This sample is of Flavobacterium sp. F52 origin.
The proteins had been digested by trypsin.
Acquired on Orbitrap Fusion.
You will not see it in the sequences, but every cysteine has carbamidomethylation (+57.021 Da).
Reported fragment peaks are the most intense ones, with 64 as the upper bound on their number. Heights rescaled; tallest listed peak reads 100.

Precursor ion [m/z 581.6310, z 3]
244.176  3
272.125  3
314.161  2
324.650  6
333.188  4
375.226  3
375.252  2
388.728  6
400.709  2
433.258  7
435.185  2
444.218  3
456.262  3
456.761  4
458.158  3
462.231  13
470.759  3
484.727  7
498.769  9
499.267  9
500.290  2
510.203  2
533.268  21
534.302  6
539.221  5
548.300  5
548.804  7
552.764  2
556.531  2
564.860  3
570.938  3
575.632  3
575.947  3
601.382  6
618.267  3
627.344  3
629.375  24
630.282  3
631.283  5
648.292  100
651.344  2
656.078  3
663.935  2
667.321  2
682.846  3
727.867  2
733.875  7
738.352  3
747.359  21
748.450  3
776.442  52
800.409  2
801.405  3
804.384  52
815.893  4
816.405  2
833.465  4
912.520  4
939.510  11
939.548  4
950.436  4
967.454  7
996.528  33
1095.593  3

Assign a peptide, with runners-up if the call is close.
{"LYRPVFYGVDAETGR": "confident, 99%"}

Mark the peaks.
648.292 = y6 | 776.442 = b6 | 804.384 = y8 | 996.528 = b8 | 629.375 = b5 | 533.268 = y5 | 747.359 = y7 | 462.231 = y4 | 939.510 = b7 | 499.267 = b8²⁺ iso1 | 498.769 = b8²⁺ | 433.258 = b3 | 967.454 = y9 | 733.875 = y13²⁺ | 388.728 = b6²⁺ | 324.650 = y6²⁺ | 601.382 = a5 | 548.300 = b9²⁺ | 333.188 = y3 | 950.436 = y9-NH3 | 748.450 = a6 | 272.125 = internal GVD | 444.218 = y4-H2O | 575.947 = prec-NH3³⁺ | 575.632 = prec-H2O³⁺ | 1095.593 = b9 | 630.282 = y6-H2O | 435.185 = internal YGVD

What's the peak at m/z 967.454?
m/z 967.454: y9, the last 9 residues (YGVDAETGR), charge 1+.

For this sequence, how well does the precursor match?
Computed m/z 581.6335, giving -4.4 ppm error.

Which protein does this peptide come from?
Serine hydroxymethyltransferase (glyA, A0A444W036, Flavobacterium anhuiense), residues 131 to 145.

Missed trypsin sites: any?
None present.